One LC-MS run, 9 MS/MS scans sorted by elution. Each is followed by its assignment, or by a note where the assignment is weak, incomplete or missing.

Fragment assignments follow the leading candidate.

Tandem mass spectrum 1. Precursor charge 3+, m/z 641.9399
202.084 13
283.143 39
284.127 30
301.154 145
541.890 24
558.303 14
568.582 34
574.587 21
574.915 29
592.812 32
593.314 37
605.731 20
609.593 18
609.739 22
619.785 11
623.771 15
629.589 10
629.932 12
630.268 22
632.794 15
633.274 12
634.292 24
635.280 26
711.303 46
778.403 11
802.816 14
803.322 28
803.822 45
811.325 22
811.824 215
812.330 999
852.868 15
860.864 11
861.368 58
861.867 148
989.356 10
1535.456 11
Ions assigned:
634.292,y5
605.731,y11^2
812.330,y15^2
541.890,y15^3
861.867,y16^2 +V
574.915,y16^3
202.084,b2 +NS
301.154,b3 +V
803.322,y15-18^2
803.822,y15-17^2
852.868,y16-18^2
283.143,b3-18
284.127,b3-17
First choice: NSVPTSQCSDPCAPNEM[+15.9949]K 60%

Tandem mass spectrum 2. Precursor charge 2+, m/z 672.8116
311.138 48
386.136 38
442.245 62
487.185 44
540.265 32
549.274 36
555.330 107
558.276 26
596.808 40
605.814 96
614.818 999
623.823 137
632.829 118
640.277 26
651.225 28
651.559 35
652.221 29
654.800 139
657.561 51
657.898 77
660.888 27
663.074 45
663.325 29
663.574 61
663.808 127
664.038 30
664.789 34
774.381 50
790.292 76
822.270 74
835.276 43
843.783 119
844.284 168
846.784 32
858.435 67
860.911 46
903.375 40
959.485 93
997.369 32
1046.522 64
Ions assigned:
386.136,y3 +SS[+79.9663]L
487.185,y4 +T
790.292,y7 +DST
903.375,y8 +L
442.245,b4
555.330,b5 +L
858.435,b8 +DST
959.485,b9 +T
1046.522,b10 +S
558.276,b11-98^2
623.823,prec-98^2
663.808,prec-18^2
First choice: GREVLDSTTSS[+79.9663]L 90%; GREVLDSTTS[+79.9663]SL 5%
Chemical formula: C51H90N15O25P; Calculated mass: 1343.5970 Da; Residues the ladder does not order: G1-V4, D6-T8, S11-L12

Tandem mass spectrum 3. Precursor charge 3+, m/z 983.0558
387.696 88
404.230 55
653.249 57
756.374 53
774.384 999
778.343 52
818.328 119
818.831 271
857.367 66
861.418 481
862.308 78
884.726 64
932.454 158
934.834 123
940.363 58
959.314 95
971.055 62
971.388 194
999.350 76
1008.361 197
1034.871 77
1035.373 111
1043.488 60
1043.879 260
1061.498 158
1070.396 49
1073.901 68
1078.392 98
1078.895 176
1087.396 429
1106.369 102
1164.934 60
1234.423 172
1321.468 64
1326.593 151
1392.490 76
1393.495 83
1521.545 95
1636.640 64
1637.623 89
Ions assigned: -
First choice: not identified

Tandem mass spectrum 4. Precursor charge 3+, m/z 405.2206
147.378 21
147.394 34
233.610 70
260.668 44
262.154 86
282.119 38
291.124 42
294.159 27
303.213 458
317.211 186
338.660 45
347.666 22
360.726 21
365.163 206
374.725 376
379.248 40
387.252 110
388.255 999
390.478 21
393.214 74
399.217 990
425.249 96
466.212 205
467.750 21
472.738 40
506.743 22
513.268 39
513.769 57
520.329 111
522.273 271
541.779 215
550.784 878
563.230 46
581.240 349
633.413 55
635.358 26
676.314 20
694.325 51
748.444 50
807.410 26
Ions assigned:
262.154,y2 +SR
365.163,y3 +C
466.212,y4 +T
233.610,y4^2
581.240,y5 +D
291.124,y5^2
694.325,y6 +L
347.666,y6^2
807.410,y7 +I
472.738,y8^2 +H
522.273,y9^2 +V
550.784,y10^2 +G
520.329,b5
260.668,b5^2
633.413,b6 +L
317.211,b6^2
748.444,b7 +D
374.725,b7^2
425.249,b8^2 +T
563.230,y5-18
282.119,y5-18^2
676.314,y6-18
338.660,y6-18^2
513.268,y9-18^2
541.779,y10-18^2
467.750,b9-18^2
399.217,prec-18^3
294.159,int GVH
First choice: LGVHILDTCSR 99%
Chemical formula: C51H88N16O16S; Calculated mass: 1212.6285 Da; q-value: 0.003; Residues the ladder does not order: S10-R11

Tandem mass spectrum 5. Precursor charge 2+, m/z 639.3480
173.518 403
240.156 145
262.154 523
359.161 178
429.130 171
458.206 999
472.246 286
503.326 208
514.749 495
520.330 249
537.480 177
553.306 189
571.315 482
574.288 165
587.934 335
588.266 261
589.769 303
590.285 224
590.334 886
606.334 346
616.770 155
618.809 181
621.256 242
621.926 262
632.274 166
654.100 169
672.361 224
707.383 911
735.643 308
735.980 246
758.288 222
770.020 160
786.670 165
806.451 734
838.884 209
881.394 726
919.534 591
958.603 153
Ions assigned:
503.326,y5
606.334,y6 +C
707.383,y7 +T
806.451,y8 +V
919.534,y9 +L
359.161,b4
472.246,b5 +L
571.315,b6 +V
672.361,b7 +T
553.306,b6-18
First choice: TGAELVTCGSVLK 90%
Chemical formula: C54H96N14O19S; Calculated mass: 1276.6697 Da; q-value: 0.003; Residues the ladder does not order: T1-E4, G9-K13

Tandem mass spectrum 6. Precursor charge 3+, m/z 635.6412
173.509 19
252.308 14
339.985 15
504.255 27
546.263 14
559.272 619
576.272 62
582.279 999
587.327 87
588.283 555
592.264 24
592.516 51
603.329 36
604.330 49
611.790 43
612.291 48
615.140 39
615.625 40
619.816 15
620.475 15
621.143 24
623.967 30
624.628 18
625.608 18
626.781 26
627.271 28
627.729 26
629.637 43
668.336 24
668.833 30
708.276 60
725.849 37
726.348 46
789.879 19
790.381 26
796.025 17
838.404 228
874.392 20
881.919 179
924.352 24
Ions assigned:
576.272,y11^2
611.790,y12^2 +A
668.336,y13^2 +L
725.849,y14^2 +D
789.879,y15^2 +Q
838.404,y16^2 +P
559.272,y16^3
881.919,y17^2 +S
588.283,y17^3
629.637,prec-18^3
612.291,y12^2 iso1
668.833,y13^2 iso1
726.348,y14^2 iso1
790.381,y15^2 iso1
First choice: AASPQDLAGGYTSSLACHR 90%
Chemical formula: C79H125N25O28S; Calculated mass: 1903.8847 Da; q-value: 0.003; Residues the ladder does not order: G9-R19

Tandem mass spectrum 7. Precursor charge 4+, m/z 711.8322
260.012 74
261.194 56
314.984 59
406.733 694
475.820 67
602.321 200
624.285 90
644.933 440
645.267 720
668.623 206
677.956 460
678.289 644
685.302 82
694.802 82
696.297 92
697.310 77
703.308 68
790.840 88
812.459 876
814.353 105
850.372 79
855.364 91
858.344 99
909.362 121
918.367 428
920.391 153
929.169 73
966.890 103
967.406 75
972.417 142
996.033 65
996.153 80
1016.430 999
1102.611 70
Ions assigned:
602.321,y6
812.459,y8 +PL
406.733,y8^2
918.367,b17^2
966.890,b18^2 +P
1016.430,b19^2 +V
909.362,b17-18^2
First choice: GPRT[+79.9663]PPGPPPPDDDEDDPVPLPVSGDK with an M+1 precursor 60%

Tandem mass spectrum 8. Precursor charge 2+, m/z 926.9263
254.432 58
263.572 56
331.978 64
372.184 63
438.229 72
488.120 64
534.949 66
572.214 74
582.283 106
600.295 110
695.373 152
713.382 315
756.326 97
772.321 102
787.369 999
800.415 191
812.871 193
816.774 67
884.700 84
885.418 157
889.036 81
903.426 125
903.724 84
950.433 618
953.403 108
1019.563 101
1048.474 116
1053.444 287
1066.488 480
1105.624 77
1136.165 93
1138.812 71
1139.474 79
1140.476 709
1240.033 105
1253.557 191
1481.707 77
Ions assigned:
787.369,y7
950.433,y8 +Y
1053.444,y9 +C
1140.476,y10 +S
1253.557,y11 +I
756.326,y13^2 +EE
812.871,y14^2 +L
600.295,b5
713.382,b6 +I
800.415,b7 +S
903.426,b8 +C
1066.488,b9 +Y
582.283,b5-18
695.373,b6-18
885.418,b8-18
1048.474,b9-18
372.184,int LEE
First choice: EVLEEISCYPENNDAK 90%
Chemical formula: C78H121N19O31S; Calculated mass: 1851.8197 Da; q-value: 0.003; Residues the ladder does not order: E1-V2, P10-K16

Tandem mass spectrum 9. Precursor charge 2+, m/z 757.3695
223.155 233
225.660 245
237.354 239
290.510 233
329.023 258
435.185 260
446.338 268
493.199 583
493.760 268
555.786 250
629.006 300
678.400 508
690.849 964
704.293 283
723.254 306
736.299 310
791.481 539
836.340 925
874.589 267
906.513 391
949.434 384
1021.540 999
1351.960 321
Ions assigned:
493.199,y4
723.254,y6 +DD
836.340,y7 +L
678.400,b6
791.481,b7 +L
906.513,b8 +D
1021.540,b9 +D
690.849,b12^2 +PFD
First choice: INHTVILDDPFDD 90%
Chemical formula: C67H100N16O24; Calculated mass: 1512.7096 Da; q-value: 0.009; Residues the ladder does not order: I1-I6, P10-D12

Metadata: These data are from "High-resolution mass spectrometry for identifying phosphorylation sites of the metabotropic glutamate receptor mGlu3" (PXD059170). The analysed material came from Homo sapiens. The study determined cryo-EM structures of the metabotropic glutamate receptor mGlu3 bound to beta-arrestin 1 and used mass spectrometry to confirm the receptor phosphorylation sites introduced by GRK2. A single purified mGlu3-beta-arrestin1-scFv30 complex from co-transfected HEK293F cells was digested, phosphopeptide-enriched and analysed. Sample conditions: strain: HEK293F; material: purified mGlu3-beta-arrestin1-scFv30 protein complex; genotype: co-expression of FLAG-mGlu3, beta-arrestin1-scFv30 and GRK2; medium: SMM293-TII expression medium; time: 48 h post-transfection; extract: Fe-NTA phosphopeptide enrichment of tryptic digest. Digestion: trypsin. The measurements used Orbitrap Fusion as the mass spectrometer and CID for fragmentation.